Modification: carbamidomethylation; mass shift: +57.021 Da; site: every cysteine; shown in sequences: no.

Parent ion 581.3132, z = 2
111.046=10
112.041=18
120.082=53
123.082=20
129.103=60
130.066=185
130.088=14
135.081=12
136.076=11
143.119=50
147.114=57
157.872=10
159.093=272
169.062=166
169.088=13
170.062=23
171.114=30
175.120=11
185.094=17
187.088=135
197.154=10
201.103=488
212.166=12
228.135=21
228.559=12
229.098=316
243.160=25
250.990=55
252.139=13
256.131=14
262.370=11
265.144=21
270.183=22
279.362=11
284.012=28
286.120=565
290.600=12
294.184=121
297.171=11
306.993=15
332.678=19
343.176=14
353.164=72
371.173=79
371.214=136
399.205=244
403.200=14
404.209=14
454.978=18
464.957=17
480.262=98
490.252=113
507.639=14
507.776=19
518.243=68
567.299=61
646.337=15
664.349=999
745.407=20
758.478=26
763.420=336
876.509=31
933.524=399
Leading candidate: [+42.0106]-WGLVPSWFK
Probability: 99%
Mods: acetylation on the N-terminus; Calculated monoisotopic mass: 1160.6019 Da; Mass error: +8.6 ppm; Intensity explained: 80%; Bonds covered: 8 of 8; Source protein: Abasic site processing protein HMCES (HMCES, Q96FZ2); Protein positions: 75-83; Species: Homo sapiens; Precursor neutral mass: 1160.612 Da
Labelled peaks: immonium F (120.082) | y1-H2O (129.103) | y1-NH3 (130.088) | int GL-CO (143.119) | y1 (147.114) | immonium W (159.093) | int GL (171.114) | int PS (185.094) | a1 (201.103) | b1 (229.098) | int GLV (270.183) | b2 (286.120) | y2 (294.184) | y5^2 (332.678) | int PSW-H2O (353.164) | int PSW (371.173) | a3 (371.214) | b3 (399.205) | y3 (480.262) | int PSWF (518.243) | y4 (567.299) | y5-H2O (646.337) | y5 (664.349) | y6-H2O (745.407) | y6 (763.420) | y7 (876.509) | y8 (933.524)

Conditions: Sample origin: Homo sapiens. Digestion enzyme: trypsin. Ions fragmented via HCD.